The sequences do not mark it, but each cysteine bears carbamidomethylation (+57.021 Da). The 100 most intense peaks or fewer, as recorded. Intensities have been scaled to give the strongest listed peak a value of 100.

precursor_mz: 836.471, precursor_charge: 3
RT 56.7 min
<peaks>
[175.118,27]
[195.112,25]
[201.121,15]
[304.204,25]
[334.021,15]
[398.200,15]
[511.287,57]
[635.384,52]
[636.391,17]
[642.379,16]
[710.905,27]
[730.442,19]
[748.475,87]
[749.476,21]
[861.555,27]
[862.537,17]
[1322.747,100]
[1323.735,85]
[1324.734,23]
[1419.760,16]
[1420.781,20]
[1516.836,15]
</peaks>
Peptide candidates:
- LSGGLTLYSVPPPGSGYILSFILR 90%
Mods: none
Formula: C119H187N27O32
Calculated monoisotopic mass: 2506.3835 Da
Explained intensity: 64%
Bonds covered: 8 of 23
Measured neutral mass: 2506.391 Da
Order taken from the database: L1-S2, G3-L7, Y8-V10, P13-Y17, S20-L23
Labelled peaks: 175.118 -> y1, 635.384 -> y5, 748.475 -> y6, 861.555 -> y7, 1322.747 -> y12, 1516.836 -> y14, 201.121 -> b2, 642.379 -> b7, 511.287 -> b6-18, 195.112 -> int PP, 636.391 -> y5 isotope, 749.476 -> y6 isotope

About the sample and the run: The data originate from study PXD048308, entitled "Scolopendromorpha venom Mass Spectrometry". Sample details: organism: Hemiscolopendra marginata; material: whole venom; extract: tryptic digest with spiked E. coli protein standards. Peptides were produced with trypsin as the protease. Acquisition instrument: Q Exactive HF.